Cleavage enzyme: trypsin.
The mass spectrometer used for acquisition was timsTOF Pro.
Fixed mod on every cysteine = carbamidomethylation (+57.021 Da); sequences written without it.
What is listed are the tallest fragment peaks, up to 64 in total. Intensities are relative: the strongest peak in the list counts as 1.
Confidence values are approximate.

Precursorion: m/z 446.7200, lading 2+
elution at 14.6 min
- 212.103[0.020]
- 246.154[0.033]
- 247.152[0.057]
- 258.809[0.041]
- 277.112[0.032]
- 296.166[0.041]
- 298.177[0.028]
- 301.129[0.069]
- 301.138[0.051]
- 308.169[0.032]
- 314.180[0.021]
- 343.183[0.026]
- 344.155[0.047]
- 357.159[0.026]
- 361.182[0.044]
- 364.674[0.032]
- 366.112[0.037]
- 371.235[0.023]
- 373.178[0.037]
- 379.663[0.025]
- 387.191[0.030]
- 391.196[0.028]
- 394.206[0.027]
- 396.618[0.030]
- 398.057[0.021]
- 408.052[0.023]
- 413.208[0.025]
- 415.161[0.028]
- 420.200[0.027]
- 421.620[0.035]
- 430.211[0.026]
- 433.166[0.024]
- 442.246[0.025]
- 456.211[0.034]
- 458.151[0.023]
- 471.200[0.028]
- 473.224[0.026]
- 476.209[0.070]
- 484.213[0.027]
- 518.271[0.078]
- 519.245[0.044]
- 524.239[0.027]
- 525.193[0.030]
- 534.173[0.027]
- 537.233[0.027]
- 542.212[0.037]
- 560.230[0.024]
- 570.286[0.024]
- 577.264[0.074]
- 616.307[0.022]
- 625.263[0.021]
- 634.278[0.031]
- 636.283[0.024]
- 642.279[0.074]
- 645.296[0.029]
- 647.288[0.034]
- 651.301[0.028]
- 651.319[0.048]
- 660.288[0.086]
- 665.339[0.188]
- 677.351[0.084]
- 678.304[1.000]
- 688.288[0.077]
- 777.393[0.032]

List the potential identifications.
#1 TLTTDDAR (prob. 0.99)

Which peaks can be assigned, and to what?
246.154 is y2, 298.177 is b3-H2O, 344.155 is y3-NH3, 361.182 is y3, 387.191 is y7-H2O²⁺, 476.209 is y4, 560.230 is y5-NH3, 647.288 is b6, 660.288 is y6-H2O, 678.304 is y6